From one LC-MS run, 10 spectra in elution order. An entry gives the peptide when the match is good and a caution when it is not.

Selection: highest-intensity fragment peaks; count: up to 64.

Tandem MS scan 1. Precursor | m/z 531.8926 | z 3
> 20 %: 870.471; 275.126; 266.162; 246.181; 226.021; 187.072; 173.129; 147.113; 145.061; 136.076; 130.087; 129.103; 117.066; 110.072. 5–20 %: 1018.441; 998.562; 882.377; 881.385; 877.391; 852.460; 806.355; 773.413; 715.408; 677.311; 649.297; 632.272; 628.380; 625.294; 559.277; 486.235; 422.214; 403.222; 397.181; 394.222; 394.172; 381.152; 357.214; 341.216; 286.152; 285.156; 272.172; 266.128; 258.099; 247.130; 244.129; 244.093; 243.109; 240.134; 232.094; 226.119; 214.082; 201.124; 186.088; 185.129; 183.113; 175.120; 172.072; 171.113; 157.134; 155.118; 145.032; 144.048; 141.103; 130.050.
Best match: KDQGGYTMHQDQEG (fair)
Identified fragments: 244.129 b2; 486.235 b5; 649.297 b6; 881.385 b8; 1018.441 b9; 187.072 y2-H2O; 226.119 b2-H2O; 632.272 b6-NH3; 243.109 internal-QGG; 381.152 internal-HQD; 110.072 immonium H; 136.076 immonium Y

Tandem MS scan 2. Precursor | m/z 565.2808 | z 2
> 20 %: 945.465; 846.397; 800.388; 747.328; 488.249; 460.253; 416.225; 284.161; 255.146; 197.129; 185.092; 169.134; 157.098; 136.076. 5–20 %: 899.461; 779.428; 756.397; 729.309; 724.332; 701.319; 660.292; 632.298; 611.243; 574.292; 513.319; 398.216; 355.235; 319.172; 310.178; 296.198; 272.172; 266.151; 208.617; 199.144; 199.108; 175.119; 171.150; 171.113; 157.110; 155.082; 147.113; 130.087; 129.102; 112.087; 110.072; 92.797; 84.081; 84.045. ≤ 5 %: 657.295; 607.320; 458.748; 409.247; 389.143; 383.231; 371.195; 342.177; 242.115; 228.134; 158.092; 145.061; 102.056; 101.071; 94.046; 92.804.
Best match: SPVVSGDT(fo)SPR (tentative); SPVVS(fo)GDTSPR (speculative); SPVVSGDTS(fo)PR (speculative)
Too few site-determining ions to place the modification firmly.
Identified fragments (best match): 175.119 y1; 272.172 y2; 488.249 y4; 660.292 y6; 747.328 y7; 846.397 y8; 945.465 y9; 185.092 b2; 284.161 b3; 383.231 b4; 157.110 y1-H2O; 158.092 y1-NH3; 255.146 y2-NH3; 342.177 y3-NH3; 266.151 b3-H2O; 157.098 a2; 355.235 a4; 145.061 internal-SG; 169.134 internal-PV-CO; 171.150 internal-VV-CO; 197.129 internal-PV; 199.144 internal-VV; 296.198 internal-PVV; 112.087 immonium R-NH3

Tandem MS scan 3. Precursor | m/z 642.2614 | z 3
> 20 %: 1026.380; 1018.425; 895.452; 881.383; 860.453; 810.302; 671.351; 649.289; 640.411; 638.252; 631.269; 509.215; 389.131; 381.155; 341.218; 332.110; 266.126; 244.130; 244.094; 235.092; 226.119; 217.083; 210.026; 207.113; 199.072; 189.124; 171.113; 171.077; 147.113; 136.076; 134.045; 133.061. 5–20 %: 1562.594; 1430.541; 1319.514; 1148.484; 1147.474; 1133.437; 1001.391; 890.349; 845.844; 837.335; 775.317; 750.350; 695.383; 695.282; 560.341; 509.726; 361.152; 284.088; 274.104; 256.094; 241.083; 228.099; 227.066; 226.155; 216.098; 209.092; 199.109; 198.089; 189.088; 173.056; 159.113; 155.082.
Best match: KDQGGYTMHQDQEGDTD (firm)
Chemical formula: C76H113N23O34S; Precursor mass error: +4.3 ppm
Identified fragments: 134.045 y1; 235.092 y2; 244.130 b2; 649.289 b6; 750.350 b7; 881.383 b8; 509.726 b9²⁺; 631.269 b11²⁺; 845.844 b15²⁺; 217.083 y2-H2O; 332.110 y3-H2O; 389.131 y4-H2O; 1026.380 y9-H2O; 226.119 b2-H2O; 837.335 b15-NH3²⁺; 173.056 internal-GD; 216.098 internal-DQ-CO; 244.094 internal-DQ; 256.094 internal-GDT-H2O; 266.126 internal-HQ; 274.104 internal-GDT; 381.155 internal-HQD; 509.215 internal-HQDQ; 136.076 immonium Y

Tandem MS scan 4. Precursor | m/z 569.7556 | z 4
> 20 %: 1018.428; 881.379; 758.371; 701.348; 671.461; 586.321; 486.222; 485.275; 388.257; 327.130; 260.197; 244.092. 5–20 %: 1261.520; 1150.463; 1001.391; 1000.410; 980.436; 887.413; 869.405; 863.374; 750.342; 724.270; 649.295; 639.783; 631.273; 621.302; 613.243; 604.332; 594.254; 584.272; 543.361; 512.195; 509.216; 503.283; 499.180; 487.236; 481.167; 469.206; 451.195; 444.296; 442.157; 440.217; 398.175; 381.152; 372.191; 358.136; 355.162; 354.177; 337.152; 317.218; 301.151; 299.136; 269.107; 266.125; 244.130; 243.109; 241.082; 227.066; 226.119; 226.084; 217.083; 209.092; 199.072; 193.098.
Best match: unknown

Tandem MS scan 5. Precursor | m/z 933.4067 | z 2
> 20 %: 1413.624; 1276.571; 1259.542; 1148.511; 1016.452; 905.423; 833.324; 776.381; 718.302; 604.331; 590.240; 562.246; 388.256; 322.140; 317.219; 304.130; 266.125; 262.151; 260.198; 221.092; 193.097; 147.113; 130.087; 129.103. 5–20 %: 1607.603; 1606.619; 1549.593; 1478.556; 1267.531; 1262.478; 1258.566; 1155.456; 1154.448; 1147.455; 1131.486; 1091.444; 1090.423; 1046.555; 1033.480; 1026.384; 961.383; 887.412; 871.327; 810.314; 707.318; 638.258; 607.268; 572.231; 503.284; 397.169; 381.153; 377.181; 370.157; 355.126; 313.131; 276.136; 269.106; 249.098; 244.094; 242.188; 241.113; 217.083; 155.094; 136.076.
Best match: GYTMHQDQEGDTDAGLK (firm)
Chemical formula: C76H116N22O31S; Precursor mass error: +4.9 ppm
Identified fragments: 147.113 y1; 260.198 y2; 317.219 y3; 388.256 y4; 503.284 y5; 604.331 y6; 776.381 y8; 905.423 y9; 1033.480 y10; 1148.511 y11; 1276.571 y12; 1413.624 y13; 707.318 y13²⁺; 221.092 b2; 322.140 b3; 590.240 b5; 718.302 b6; 833.324 b7; 961.383 b8; 1090.423 b9; 1147.455 b10; 1262.478 b11; 1478.556 b13; 1549.593 b14; 1606.619 b15; 129.103 y1-H2O; 130.087 y1-NH3; 242.188 y2-H2O; 887.412 y9-H2O; 1016.452 y10-NH3; 1131.486 y11-NH3; 1258.566 y12-H2O; 1259.542 y12-NH3; 304.130 b3-H2O; 572.231 b5-H2O; 193.097 a2; 562.246 a5; 217.083 internal-DT; 241.113 internal-MH-CO; 244.094 internal-QD; 266.125 internal-HQ; 269.106 internal-MH; 370.157 internal-TMH; 381.153 internal-HQD; 397.169 internal-MHQ; 136.076 immonium Y

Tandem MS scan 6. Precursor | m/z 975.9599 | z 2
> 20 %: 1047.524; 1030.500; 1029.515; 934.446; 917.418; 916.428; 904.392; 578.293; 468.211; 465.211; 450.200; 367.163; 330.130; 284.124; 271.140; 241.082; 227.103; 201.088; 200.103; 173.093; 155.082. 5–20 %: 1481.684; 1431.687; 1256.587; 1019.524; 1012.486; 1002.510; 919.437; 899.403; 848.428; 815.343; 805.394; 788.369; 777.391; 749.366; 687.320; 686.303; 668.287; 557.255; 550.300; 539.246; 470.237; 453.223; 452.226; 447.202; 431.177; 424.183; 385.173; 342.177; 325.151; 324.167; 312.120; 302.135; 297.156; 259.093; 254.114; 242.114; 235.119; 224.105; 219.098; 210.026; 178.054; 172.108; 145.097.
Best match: QAAAQPHTEIPEGTTAEEA (firm)
Chemical formula: C81H127N23O33; Precursor mass error: +4.4 ppm
Identified fragments: 219.098 y2; 904.392 y9; 1481.684 y14; 200.103 b2; 271.140 b3; 342.177 b4; 470.237 b5; 805.394 b8; 934.446 b9; 1047.524 b10; 1431.687 b14; 201.088 y2-H2O; 330.130 y3-H2O; 254.114 b3-NH3; 324.167 b4-H2O; 325.151 b4-NH3; 452.226 b5-H2O; 687.320 b7-NH3; 788.369 b8-NH3; 916.428 b9-H2O; 917.418 b9-NH3; 1029.515 b10-H2O; 1030.500 b10-NH3; 1256.587 b12-NH3; 172.108 a2; 1019.524 a10; 145.097 internal-TA-CO; 155.082 internal-TA-H2O; 173.093 internal-TA; 227.103 internal-PE; 235.119 internal-PH; 241.082 internal-EE-H2O; 259.093 internal-EE; 284.124 internal-PEG; 297.156 internal-AQP; 302.135 internal-TAE; 385.173 internal-PEGT; 431.177 internal-TAEE; 465.211 internal-PHTE; 557.255 internal-PEGTTA; 578.293 internal-PHTEI

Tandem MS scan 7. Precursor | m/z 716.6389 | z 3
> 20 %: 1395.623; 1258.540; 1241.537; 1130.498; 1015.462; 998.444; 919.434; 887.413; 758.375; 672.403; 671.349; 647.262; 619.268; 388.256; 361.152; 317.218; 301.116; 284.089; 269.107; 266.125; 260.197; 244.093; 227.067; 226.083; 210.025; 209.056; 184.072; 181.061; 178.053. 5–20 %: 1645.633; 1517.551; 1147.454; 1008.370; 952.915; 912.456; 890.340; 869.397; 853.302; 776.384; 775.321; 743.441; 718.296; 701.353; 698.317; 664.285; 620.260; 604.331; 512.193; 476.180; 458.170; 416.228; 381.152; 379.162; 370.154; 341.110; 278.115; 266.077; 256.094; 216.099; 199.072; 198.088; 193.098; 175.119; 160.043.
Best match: DQGGYTMHQDQEGD(-h2o)TDAGLK (good)
Chemical formula: C87H130N26O36S; Precursor mass error: +4.0 ppm
Identified fragments: 260.197 y2; 317.218 y3; 388.256 y4; 604.331 y6; 701.353 y7; 758.375 y8; 887.413 y9; 1015.462 y10; 1130.498 y11; 1258.540 y12; 1395.623 y13; 698.317 y13²⁺; 952.915 y18²⁺; 244.093 b2; 301.116 b3; 890.340 b8; 1645.633 b15; 869.397 y9-H2O; 998.444 y10-NH3; 1241.537 y12-NH3; 226.083 b2-H2O; 227.067 b2-NH3; 284.089 b3-NH3; 341.110 b4-NH3; 216.099 a2; 181.061 internal-D(-h2o)T-H2O; 199.072 internal-D(-h2o)T; 256.094 internal-GD(-h2o)T; 266.125 internal-HQ; 269.107 internal-MH; 278.115 internal-GGY; 370.154 internal-TMH; 379.162 internal-GGYT; 381.152 internal-HQD; 512.193 internal-MHQD

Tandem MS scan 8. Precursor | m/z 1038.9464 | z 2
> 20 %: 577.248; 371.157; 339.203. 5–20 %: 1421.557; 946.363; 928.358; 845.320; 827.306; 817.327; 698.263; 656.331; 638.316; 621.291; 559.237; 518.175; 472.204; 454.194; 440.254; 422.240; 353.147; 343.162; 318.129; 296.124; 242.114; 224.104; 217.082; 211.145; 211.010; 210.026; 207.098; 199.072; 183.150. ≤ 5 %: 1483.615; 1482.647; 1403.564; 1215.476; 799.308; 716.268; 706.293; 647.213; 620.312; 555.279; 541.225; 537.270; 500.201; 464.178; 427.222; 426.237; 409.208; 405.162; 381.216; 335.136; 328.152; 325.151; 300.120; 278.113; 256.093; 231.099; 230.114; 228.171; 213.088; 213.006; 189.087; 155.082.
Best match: ESPLQTPTEDGSEEPGSETS (good)
Chemical formula: C83H129N21O41; Precursor mass error: +6.1 ppm
Identified fragments: 207.098 y2; 577.248 y6; 706.293 y7; 1421.557 y14; 217.082 b2; 427.222 b4; 555.279 b5; 656.331 b6; 318.129 y3-H2O; 405.162 y4-H2O; 559.237 y6-H2O; 817.327 y8-H2O; 1403.564 y14-H2O; 199.072 b2-H2O; 296.124 b3-H2O; 409.208 b4-H2O; 537.270 b5-H2O; 638.316 b6-H2O; 1483.615 b14-NH3; 189.087 a2; 155.082 internal-PG; 183.150 internal-PL-CO; 211.145 internal-PL; 213.088 internal-TE-H2O; 224.104 internal-PGS-H2O; 230.114 internal-QT; 231.099 internal-TE; 242.114 internal-PGS; 328.152 internal-PTE; 339.203 internal-PLQ; 371.157 internal-EPGS; 426.237 internal-SPLQ; 440.254 internal-PLQT; 472.204 internal-PGSET; 500.201 internal-PTEDG

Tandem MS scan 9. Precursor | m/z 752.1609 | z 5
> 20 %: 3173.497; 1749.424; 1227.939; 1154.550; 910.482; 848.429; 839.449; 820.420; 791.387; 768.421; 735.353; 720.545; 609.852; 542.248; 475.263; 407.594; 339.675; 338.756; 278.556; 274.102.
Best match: AAQPHTEIPEGTTAEEAGIGDTPSLEDEAAGHVTQAR (tentative)
Identified fragments: 475.263 y4; 768.421 y7; 839.449 y8; 910.482 y9; 1154.550 y11; 735.353 b7; 848.429 b8; 274.102 internal-GDT; 542.248 internal-PSLED

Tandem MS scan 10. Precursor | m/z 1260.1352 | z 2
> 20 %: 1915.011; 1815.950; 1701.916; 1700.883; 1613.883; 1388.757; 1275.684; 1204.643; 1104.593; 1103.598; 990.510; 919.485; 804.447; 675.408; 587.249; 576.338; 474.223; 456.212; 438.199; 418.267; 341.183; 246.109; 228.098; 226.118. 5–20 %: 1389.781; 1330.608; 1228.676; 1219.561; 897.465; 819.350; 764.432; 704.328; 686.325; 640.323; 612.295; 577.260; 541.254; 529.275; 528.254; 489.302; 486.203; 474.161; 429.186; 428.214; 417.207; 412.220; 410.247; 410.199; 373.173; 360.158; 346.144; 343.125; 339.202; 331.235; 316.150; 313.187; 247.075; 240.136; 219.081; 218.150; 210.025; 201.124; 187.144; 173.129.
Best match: TGSIDMVDSPQLATLADEVSASLAK (firm)
Chemical formula: C106H179N27O41S; Precursor mass error: +3.4 ppm
Identified fragments: 218.150 y2; 331.235 y3; 418.267 y4; 489.302 y5; 576.338 y6; 675.408 y7; 804.447 y8; 919.485 y9; 990.510 y10; 1103.598 y11; 1204.643 y12; 1275.684 y13; 1388.757 y14; 1613.883 y16; 1700.883 y17; 1815.950 y18; 1915.011 y19; 246.109 b3; 474.223 b5; 704.328 b7; 819.350 b8; 201.124 y2-NH3; 228.098 b3-H2O; 341.183 b4-H2O; 456.212 b5-H2O; 587.249 b6-H2O; 686.325 b7-H2O; 219.081 internal-DM-CO; 226.118 internal-PQ; 247.075 internal-DM; 313.187 internal-QLA; 316.150 internal-SID; 339.202 internal-PQL; 346.144 internal-DMV; 360.158 internal-IDM; 373.173 internal-GSID; 1104.593 y11+i

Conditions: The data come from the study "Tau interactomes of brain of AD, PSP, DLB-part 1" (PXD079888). The sample was obtained from Homo sapiens. Proteolysis: trypsin. The measurements used Q Exactive as the mass spectrometer and HCD for fragmentation.